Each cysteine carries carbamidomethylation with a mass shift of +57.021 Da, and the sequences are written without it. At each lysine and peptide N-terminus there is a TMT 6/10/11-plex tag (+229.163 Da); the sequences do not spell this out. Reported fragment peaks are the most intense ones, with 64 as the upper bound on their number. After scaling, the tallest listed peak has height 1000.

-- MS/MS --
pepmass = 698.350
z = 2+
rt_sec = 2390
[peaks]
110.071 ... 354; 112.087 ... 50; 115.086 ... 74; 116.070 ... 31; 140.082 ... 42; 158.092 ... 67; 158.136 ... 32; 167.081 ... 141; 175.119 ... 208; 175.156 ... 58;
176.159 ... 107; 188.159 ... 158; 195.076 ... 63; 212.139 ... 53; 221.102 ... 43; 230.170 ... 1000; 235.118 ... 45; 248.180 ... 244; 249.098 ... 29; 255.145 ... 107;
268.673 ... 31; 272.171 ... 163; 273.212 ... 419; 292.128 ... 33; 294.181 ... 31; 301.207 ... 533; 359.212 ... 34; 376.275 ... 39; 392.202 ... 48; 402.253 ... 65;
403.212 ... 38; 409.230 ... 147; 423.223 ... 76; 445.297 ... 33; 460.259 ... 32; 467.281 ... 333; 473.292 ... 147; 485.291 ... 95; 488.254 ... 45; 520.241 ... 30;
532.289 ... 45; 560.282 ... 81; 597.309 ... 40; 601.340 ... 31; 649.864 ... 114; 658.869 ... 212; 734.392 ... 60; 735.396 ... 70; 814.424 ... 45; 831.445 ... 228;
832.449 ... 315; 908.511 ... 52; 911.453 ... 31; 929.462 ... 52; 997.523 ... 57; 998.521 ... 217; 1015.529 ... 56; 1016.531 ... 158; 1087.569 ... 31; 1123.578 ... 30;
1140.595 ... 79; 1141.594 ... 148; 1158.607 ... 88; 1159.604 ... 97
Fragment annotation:
175.119,y1+ +R
272.171,y2+ +P
409.230,y3+ +H
734.392,y6+ +PVE
831.445,y7+ +P
301.207,b1+ +A
158.092,y1-NH3+
255.145,y2-NH3+
392.202,y3-NH3+
814.424,y7-NH3+
997.523,y9-H3PO4+
467.281,b3-H3PO4+
273.212,a1+
294.181,int PPV
423.223,int PPVE
560.282,int PPVEH
110.071,Imm-H
112.087,Imm-R-NH3
230.170,cleaved tag
Call: APS(+79.97)PPVEHPR
Reliability: 99%
Mods: phosphorylation on S3
Elemental formula: C56[13C]4H96N16[15N]O19P
Theoretical neutral mass: 1394.6911 Da
Bond coverage: 6 of 9
Source protein: Proline and serine-rich protein 2 (PROSER2, Q86WR7)
Residues: 177-186
Order not fixed by the main ion series: P2-S3, P5-E7

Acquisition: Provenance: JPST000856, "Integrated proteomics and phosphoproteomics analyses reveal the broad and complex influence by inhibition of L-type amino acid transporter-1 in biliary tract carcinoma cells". The sample was taken from Homo sapiens. Sample details: strain: KKU-213; material: biliary tract cancer cells; extract: IMAC phosphopeptide enrichment. Cleaved with trypsin. Instrument | Q Exactive.